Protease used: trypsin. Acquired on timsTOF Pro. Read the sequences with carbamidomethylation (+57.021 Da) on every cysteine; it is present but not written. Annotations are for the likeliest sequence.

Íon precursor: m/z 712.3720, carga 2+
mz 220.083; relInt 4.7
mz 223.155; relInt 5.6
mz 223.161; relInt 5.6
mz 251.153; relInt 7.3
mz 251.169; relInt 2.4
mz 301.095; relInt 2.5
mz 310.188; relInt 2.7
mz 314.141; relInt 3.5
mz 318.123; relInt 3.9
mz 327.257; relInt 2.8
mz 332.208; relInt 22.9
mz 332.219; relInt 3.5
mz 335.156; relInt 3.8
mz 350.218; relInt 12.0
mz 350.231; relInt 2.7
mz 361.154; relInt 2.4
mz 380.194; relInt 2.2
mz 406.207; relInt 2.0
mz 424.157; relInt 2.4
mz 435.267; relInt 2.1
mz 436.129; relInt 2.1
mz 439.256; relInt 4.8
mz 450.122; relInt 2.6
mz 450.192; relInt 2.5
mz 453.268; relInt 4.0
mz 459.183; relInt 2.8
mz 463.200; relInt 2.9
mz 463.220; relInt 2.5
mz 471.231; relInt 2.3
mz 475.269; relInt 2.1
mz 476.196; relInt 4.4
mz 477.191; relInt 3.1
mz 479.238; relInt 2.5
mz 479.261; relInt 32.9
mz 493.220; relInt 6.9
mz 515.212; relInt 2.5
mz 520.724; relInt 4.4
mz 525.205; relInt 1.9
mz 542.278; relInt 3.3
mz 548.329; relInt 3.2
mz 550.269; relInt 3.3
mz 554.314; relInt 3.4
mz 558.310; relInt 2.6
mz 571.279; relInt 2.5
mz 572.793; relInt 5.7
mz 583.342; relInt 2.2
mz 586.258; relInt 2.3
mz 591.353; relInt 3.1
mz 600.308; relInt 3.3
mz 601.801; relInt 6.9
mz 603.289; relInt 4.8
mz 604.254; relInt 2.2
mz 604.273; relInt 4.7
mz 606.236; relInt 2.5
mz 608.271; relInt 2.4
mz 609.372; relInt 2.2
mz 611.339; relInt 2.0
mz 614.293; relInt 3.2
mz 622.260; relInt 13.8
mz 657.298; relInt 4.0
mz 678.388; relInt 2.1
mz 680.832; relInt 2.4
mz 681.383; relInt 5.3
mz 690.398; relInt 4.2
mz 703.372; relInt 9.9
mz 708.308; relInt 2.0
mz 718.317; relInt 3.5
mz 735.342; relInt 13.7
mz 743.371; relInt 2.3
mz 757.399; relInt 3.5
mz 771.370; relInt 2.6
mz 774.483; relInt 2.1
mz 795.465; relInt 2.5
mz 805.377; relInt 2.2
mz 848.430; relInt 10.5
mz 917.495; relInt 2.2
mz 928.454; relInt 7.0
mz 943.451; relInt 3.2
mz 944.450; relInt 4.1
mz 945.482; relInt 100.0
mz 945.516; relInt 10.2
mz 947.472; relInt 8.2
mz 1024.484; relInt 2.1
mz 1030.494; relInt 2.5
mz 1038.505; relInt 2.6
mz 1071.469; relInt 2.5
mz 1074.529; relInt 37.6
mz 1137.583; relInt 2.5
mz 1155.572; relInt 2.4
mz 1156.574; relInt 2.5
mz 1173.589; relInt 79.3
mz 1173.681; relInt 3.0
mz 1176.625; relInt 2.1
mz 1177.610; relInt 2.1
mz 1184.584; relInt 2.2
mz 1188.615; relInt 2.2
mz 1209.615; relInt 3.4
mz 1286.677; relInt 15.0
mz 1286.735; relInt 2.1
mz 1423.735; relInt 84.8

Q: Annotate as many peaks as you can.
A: 223.155: a2+, 251.153: b2+, 318.123: y2-NH3+, 332.208: b3-H2O+, 335.156: y2+, 350.218: b3+, 439.256: int(LVEP), 453.268: int(EPLI), 476.196: y4-NH3+, 479.261: b4+, 493.220: y4+, 558.310: b5-H2O+, 604.254: y5-H2O+, 611.339: int(PLIEGT), 622.260: y5+, 703.372: prec-H2O++, 718.317: y6-NH3+, 735.342: y6+, 848.430: y7+, 928.454: y8-NH3+, 945.482: y8+, 1074.529: y9+, 1155.572: y10-H2O+, 1156.574: y10-NH3+, 1173.589: y10+, 1286.677: y11+, 1423.735: prec+

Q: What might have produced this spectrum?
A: HLVEPLIEGTCR (secure, 99%)

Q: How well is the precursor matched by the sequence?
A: By calculation the m/z is 712.3717, which means an error of +0.4 ppm.